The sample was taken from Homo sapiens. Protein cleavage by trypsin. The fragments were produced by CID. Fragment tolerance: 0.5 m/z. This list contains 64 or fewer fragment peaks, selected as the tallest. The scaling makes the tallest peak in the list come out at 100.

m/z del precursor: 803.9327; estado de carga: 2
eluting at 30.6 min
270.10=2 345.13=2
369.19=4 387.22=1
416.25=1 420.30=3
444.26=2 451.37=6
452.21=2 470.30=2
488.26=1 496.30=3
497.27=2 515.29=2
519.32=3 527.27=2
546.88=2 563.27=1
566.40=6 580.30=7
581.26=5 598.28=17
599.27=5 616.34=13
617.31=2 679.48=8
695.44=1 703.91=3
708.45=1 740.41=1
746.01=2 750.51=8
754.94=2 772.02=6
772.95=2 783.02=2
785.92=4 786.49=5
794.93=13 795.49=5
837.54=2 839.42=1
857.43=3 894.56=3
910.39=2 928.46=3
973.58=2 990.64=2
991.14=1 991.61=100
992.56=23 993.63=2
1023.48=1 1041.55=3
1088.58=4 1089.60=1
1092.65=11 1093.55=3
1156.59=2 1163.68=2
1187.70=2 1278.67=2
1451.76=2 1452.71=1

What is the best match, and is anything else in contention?
  VTQDATPGSALDK[+304.2071] - 0.99

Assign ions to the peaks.
451.37  y_1
452.21  y_1+i
496.30  y_7^2
546.88  y_8^2
566.40  y_2
598.28  b_6-H2O
616.34  b_6
617.31  b_6+i
679.48  y_3
703.91  y_11^2
750.51  y_4
794.93  prec-H2O^2
837.54  y_5
857.43  b_9
894.56  y_6
928.46  b_10
973.58  y_7-H2O
991.61  y_7
992.56  y_7+i
1041.55  b_11
1092.65  y_8
1093.55  y_8+i
1156.59  b_12
1163.68  y_9

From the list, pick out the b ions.
b6, b9, b10, b11 and b12.

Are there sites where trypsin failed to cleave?
None present.

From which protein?
Hydroxymethylglutaryl-CoA synthase, cytoplasmic (HMGCS1, Q01581), residues 388 to 400.